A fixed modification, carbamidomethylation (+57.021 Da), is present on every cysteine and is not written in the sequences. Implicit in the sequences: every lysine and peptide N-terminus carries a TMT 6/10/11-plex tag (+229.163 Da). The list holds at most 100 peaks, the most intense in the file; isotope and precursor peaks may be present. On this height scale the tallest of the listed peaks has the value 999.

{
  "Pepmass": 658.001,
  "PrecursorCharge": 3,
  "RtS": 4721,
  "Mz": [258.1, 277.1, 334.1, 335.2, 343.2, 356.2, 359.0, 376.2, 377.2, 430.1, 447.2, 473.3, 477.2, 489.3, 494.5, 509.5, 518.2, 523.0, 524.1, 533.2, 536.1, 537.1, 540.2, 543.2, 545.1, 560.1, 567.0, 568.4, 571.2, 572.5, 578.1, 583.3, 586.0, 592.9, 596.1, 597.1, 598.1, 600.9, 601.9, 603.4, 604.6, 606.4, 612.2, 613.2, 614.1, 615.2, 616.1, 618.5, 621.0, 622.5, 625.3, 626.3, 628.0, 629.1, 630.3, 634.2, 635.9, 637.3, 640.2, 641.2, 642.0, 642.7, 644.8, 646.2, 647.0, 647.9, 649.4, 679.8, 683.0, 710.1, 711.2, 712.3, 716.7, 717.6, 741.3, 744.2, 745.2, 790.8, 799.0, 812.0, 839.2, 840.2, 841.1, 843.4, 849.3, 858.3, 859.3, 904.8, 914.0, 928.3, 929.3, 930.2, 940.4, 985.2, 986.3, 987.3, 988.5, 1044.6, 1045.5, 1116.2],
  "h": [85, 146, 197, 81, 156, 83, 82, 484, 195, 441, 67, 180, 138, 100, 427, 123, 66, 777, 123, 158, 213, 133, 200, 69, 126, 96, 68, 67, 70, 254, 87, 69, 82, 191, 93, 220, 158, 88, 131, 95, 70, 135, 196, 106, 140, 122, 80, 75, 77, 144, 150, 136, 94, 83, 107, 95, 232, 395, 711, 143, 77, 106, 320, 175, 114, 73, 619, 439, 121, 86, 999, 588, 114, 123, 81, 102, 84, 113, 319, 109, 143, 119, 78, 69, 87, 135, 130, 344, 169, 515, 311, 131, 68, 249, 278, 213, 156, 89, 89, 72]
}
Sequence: LPTAVFEGPSFGYTEQ [0.99]
Formula: C89[13C]4H135N18[15N]O28
Monoisotopic mass: 1970.9828 Da
Share of listed intensity explained: 26%
Backbone bonds with an ion: 10 of 15
Observed mass: 1970.981 Da
Peptide ends: one end was not made by the enzyme
What each peak is:
y4+: 540.2
y5+: 597.1
y6+: 744.2
y8+: 928.3
y9+: 985.2
b1+: 343.2
b4+: 612.2
b5+: 711.2
b6+: 858.3
b8++: 523.0
b9++: 571.2
b12++: 716.7
b5+ iso1: 712.3
y8+ iso1: 929.3

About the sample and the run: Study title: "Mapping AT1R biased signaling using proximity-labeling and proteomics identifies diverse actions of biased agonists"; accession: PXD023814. The sample was taken from Homo sapiens. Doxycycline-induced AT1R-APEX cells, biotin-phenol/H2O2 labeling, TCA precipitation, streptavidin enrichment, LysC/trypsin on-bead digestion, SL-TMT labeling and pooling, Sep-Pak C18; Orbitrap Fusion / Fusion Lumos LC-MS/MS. Conditions of this sample: material: cells (streptavidin-enriched proximity-labeled proteins); genotype: doxycycline-inducible AT1R-APEX overexpression; extract: biotin-streptavidin enrichment; method: TMT multiplexed labeling, Orbitrap. The protease used was trypsin. The fragments were produced by CID. Expect fragment mass errors of up to 0.5 m/z.